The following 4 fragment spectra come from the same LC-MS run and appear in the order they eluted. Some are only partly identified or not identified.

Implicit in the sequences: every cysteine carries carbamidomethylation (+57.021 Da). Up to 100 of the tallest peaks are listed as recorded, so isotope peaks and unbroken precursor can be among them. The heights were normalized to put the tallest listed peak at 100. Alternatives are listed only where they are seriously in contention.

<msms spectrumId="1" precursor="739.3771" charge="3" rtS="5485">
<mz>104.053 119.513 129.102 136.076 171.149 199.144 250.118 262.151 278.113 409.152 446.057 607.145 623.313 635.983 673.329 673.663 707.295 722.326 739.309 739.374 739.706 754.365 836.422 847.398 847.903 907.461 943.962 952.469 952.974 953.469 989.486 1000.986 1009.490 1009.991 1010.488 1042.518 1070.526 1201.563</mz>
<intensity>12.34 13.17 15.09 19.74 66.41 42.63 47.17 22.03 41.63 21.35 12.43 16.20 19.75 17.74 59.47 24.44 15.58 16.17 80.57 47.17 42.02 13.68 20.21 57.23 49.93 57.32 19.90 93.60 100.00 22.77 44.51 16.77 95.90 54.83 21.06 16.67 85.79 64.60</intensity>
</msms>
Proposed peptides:
- VVNPLGEPVDGKGPIETTESR with a sodium ion in place of a proton (+21.982 Da) (unlocalised)	0.40
- anything else	0.60
Measured neutral mass: 2215.109 Da
Identified fragments:
m/z 262.151: y2
m/z 722.326: y6
m/z 989.486: y9
m/z 754.365: y14^2
m/z 847.398: y16^2
m/z 952.469: y18^2
m/z 1009.490: y19^2
m/z 673.329: y19^3
m/z 199.144: b2
m/z 1042.518: b10
m/z 943.962: y18-17^2
m/z 1000.986: y19-17^2
m/z 171.149: a2
m/z 739.374: precursor^3
m/z 673.663: y19^3 13C
m/z 739.706: precursor^3 13C
m/z 847.903: y16^2 13C
m/z 952.974: y18^2 13C
m/z 953.469: y18^2 13C2
m/z 1009.991: y19^2 13C
m/z 1010.488: y19^2 13C2

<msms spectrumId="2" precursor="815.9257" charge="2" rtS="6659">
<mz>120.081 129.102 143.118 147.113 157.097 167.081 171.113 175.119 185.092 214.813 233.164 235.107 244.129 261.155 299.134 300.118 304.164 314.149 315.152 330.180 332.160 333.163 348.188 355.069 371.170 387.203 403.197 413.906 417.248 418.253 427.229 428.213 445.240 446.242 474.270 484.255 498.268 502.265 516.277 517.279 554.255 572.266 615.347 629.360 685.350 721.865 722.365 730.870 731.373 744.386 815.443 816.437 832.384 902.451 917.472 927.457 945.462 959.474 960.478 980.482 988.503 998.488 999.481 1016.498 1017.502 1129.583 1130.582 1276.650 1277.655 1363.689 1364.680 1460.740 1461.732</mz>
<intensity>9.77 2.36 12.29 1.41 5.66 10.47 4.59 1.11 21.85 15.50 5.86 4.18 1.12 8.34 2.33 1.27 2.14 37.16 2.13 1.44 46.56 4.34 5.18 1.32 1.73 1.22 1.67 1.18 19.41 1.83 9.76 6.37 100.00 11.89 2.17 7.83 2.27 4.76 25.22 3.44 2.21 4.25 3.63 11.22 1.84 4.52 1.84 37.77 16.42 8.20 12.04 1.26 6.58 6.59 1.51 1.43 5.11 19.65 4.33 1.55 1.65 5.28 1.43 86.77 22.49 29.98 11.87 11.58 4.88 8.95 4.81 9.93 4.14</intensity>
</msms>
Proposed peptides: no confident match
Measured neutral mass: 1629.837 Da

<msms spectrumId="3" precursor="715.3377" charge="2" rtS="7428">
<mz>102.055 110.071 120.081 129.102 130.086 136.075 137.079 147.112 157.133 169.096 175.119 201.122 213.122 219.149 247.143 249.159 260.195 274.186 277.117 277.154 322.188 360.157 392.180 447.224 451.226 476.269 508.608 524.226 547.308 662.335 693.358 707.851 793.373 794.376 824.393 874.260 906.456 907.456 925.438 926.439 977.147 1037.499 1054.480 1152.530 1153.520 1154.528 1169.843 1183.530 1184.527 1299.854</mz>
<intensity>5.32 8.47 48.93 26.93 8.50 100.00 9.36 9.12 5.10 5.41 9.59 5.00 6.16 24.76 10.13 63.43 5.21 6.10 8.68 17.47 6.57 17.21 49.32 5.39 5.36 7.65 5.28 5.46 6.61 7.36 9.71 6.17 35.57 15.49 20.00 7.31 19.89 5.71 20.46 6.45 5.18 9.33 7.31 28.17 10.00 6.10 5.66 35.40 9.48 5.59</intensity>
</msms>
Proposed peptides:
- YLDMIMDAEVTK with an M+1 precursor	0.90
Matched intensity: 58%
Cleavages seen: 8 of 11
Measured neutral mass: 1428.661 Da (M+1 peak)
Identified fragments:
m/z 147.112: y1
m/z 476.269: y4
m/z 547.308: y5
m/z 662.335: y6
m/z 793.373: y7
m/z 906.456: y8
m/z 1037.499: y9
m/z 1152.530: y10
m/z 277.154: b2
m/z 392.180: b3
m/z 129.102: y1-18
m/z 130.086: y1-17
m/z 249.159: a2
m/z 201.122: internal VT
m/z 360.157: internal LDM
m/z 102.055: imm(E)
m/z 136.075: imm(Y)
m/z 137.079: imm(Y) 13C
m/z 794.376: y7 13C
m/z 907.456: y8 13C

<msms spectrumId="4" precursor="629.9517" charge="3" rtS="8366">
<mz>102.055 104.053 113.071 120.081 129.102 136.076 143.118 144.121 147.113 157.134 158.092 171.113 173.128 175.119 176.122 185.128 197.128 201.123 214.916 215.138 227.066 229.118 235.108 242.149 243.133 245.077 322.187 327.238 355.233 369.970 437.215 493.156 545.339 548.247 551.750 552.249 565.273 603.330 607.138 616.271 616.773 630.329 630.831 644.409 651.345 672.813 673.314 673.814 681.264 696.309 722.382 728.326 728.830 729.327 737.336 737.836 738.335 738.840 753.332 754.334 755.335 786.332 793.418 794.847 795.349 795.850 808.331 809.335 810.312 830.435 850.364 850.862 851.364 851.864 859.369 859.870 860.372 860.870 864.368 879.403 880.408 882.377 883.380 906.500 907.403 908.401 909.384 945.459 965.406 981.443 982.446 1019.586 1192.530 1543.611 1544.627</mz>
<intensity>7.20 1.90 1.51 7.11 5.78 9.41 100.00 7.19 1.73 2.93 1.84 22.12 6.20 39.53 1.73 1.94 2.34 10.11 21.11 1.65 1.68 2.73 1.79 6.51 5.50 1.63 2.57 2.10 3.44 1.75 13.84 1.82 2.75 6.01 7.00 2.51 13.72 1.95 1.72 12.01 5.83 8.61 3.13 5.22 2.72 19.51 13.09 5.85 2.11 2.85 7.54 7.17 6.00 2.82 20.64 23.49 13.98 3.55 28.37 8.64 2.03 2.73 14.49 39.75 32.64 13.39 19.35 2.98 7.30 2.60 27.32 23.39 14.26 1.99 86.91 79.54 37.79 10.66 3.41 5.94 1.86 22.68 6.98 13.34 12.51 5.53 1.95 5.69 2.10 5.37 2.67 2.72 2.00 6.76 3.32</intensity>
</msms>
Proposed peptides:
- GIEDELEVVEGMQFDR with a sodium ion in place of a proton (+21.982 Da); the site is not settled	0.90
Measured neutral mass: 1886.833 Da
Identified fragments:
m/z 175.119: y1
m/z 437.215: y3
m/z 565.273: y4
m/z 696.309: y5
m/z 753.332: y6
m/z 882.377: y7
m/z 981.443: y8
m/z 616.271: y10^2
m/z 672.813: y11^2
m/z 737.336: y12^2
m/z 794.847: y13^2
m/z 859.369: y14^2
m/z 171.113: b2
m/z 808.331: b7
m/z 907.403: b8
m/z 1192.530: b11
m/z 158.092: y1-17
m/z 548.247: y4-17
m/z 864.368: y7-18
m/z 728.326: y12-18^2
m/z 786.332: y13-17^2
m/z 850.364: y14-18^2
m/z 143.118: a2
m/z 879.403: a8
m/z 201.123: internal VE-28
m/z 215.138: internal IE-28
m/z 227.066: internal ED-18
m/z 229.118: internal VE
m/z 243.133: internal IE
m/z 245.077: internal ED
m/z 102.055: imm(E)
m/z 104.053: imm(M)
m/z 120.081: imm(F)
m/z 144.121: a2 13C
m/z 176.122: y1 13C
m/z 616.773: y10^2 13C
m/z 673.314: y11^2 13C
m/z 673.814: y11^2 13C2
m/z 728.830: y12-18^2 13C
m/z 729.327: y12-18^2 13C2
m/z 737.836: y12^2 13C
m/z 738.335: y12^2 13C2
m/z 738.840: y12^2 13C3
m/z 754.334: y6 13C
m/z 755.335: y6 13C2
m/z 795.349: y13^2 13C
m/z 795.850: y13^2 13C2
m/z 809.335: b7 13C
m/z 850.862: y14-18^2 13C
m/z 851.364: y14-18^2 13C2
m/z 851.864: y14-18^2 13C3
m/z 859.870: y14^2 13C
m/z 860.372: y14^2 13C2
m/z 860.870: y14^2 13C3
m/z 880.408: a8 13C
m/z 883.380: y7 13C
m/z 908.401: b8 13C
m/z 982.446: y8 13C

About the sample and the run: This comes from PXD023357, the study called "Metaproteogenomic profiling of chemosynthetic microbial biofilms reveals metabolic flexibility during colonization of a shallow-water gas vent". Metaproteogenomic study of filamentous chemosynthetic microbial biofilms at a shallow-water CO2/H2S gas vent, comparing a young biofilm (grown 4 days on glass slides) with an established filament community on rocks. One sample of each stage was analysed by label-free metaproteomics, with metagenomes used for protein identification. The sample: organism: microbial mat metagenome (Epsilon- and Gammaproteobacteria); material: filamentous microbial biofilm; setting: shallow-water marine gas vent, about 3 m depth; extract: total protein, Laemmli buffer and urea, in-gel trypsin digest; method: label-free nanoLC-MS/MS, C18, Q Exactive HF, data-dependent acquisition. Cleaved with trypsin.